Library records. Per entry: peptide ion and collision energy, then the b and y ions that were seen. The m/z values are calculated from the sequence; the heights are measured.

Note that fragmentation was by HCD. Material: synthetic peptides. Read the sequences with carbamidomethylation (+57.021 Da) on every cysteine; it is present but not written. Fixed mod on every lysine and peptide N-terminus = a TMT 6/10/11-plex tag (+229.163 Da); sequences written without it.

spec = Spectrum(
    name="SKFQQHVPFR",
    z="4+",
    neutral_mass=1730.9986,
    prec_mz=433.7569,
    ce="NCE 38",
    mzs=[419.240, 475.297, 539.326, 175.119, 411.268, 337.734, 518.309, 322.187, 210.124, 405.573, 607.856, 655.367, 317.202, 328.187, 949.587, 1077.646],
    intensities=[100, 73, 63, 52, 43, 28, 15, 9, 8, 4, 4, 4, 3, 2, 2, 1],
    assignment=["y3", "b4++", "b5++", "y1", "b3++", "b2++", "y4", "y2", "y3++", "b6+++", "b6++", "y5", "b1", "y5++", "b4", "b5"]
)

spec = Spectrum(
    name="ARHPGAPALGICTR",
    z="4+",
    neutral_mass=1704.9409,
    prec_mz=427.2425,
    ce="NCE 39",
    mzs=[494.288, 410.243, 436.197, 458.769, 606.303, 579.341, 374.724, 175.119, 549.281, 550.830, 276.167, 819.479, 457.308, 297.687, 594.367, 719.387, 218.602, 346.214, 987.569, 275.144, 748.442],
    intensities=[100, 74, 70, 64, 55, 23, 18, 17, 13, 13, 10, 7, 5, 4, 4, 4, 2, 2, 2, 1, 1],
    assignment=["b8++", "b6++", "y3", "b7++", "y5", "b10++", "b5++", "y1", "y4", "b9++", "y2", "b6", "b2", "b3++", "b3", "y6", "y3++", "b4++", "b8", "y4++", "b5"]
)

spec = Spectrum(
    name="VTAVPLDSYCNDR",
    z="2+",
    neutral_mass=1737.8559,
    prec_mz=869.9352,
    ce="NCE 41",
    mzs=[501.323, 814.315, 430.286, 175.119, 600.392, 329.239, 1139.479, 290.146, 404.189, 1410.632, 564.219, 727.283, 929.342, 925.556, 1238.547, 1309.584, 810.529, 1012.588, 1042.426, 697.445],
    intensities=[100, 78, 71, 70, 56, 52, 24, 8, 7, 7, 6, 6, 6, 5, 4, 4, 2, 2, 2, 1],
    assignment=["b3", "y6", "b2", "y1", "b4", "b1", "y9", "y2", "y3", "y12", "y4", "y5", "y7", "b7", "y10", "y11", "b6", "b8", "y8", "b5"]
)

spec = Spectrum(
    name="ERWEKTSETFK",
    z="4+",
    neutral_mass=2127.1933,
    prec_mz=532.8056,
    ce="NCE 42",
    mzs=[376.276, 523.344, 624.392, 502.277, 258.161, 753.434, 752.912, 840.466, 415.722, 359.213, 649.890, 535.959, 807.451, 941.514, 515.314, 803.435, 830.436, 590.670, 714.411, 876.970, 262.176, 688.390, 396.569, 459.263, 351.200, 430.252, 594.351],
    intensities=[100, 61, 46, 23, 17, 17, 14, 14, 12, 10, 10, 9, 8, 8, 7, 7, 7, 5, 5, 5, 4, 4, 3, 3, 2, 2, 2],
    assignment=["y1", "y2", "y3", "b8+++", "b2++", "y4", "b8++", "y5", "b4++", "b1", "y7++", "b9+++", "y9++", "y6", "b2", "b9++", "b4", "y10+++", "y8++", "b10++", "y2++", "b7++", "b5+++", "b7+++", "b3++", "b6+++", "b5++"]
)

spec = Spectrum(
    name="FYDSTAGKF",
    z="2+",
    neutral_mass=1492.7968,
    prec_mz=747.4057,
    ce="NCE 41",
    mzs=[655.329, 377.239, 580.366, 839.482, 843.409, 651.403, 540.302, 742.361, 523.344, 1117.573, 914.446, 954.509, 752.450, 971.467],
    intensities=[100, 53, 33, 32, 26, 25, 24, 24, 16, 16, 15, 15, 14, 10],
    assignment=["b3", "b1", "y3", "y6", "b5", "y4", "b2", "b4", "y2", "y8", "b6", "y7", "y5", "b7"]
)

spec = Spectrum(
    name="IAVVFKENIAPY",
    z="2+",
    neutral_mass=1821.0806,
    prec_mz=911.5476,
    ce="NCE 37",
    mzs=[680.424, 736.966, 772.484, 414.291, 513.360, 343.254, 279.134, 612.428, 623.402, 759.497, 558.881, 1359.840, 1479.841, 1210.667, 1245.797, 1309.735, 1472.924, 350.171, 1063.599, 1116.755, 1543.961, 821.011, 1408.804],
    intensities=[100, 42, 39, 22, 22, 20, 19, 19, 17, 9, 8, 8, 4, 3, 3, 3, 3, 2, 2, 2, 2, 1, 1],
    assignment=["b8++", "b9++", "b10++", "b2", "b3", "b1", "y2", "b4", "b7++", "b5", "b6++", "b8", "y11", "y8", "b7", "y9", "b9", "y3", "y7", "b6", "b10", "b11++", "y10"]
)

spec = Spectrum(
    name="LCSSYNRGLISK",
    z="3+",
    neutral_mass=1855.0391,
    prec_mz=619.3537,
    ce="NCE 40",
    mzs=[463.308, 576.392, 746.497, 677.349, 376.276, 343.254, 757.403, 840.412, 503.285, 590.317, 954.455, 689.476, 555.782, 640.835, 633.872, 697.377, 451.803, 584.293, 740.893, 508.824, 1513.799, 1266.737, 1280.662, 1353.769, 1016.641],
    intensities=[100, 53, 47, 45, 40, 32, 28, 22, 21, 20, 19, 13, 12, 7, 6, 6, 5, 5, 5, 3, 3, 2, 2, 2, 1],
    assignment=["y2", "y3", "y5", "b4", "y1", "b1", "y11++", "b5", "b2", "b3", "b6", "y4", "b7++", "b9++", "y9++", "b10++", "y6++", "b8++", "b11++", "y7++", "y11", "y9", "b9", "y10", "y7"]
)

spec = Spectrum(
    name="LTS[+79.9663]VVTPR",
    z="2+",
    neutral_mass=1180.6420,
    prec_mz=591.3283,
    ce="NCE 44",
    mzs=[175.119, 272.172, 343.254, 373.219, 444.302, 571.356, 472.288],
    intensities=[100, 92, 67, 23, 21, 16, 11],
    assignment=["y1", "y2", "b1", "y3", "b2", "y5", "y4"]
)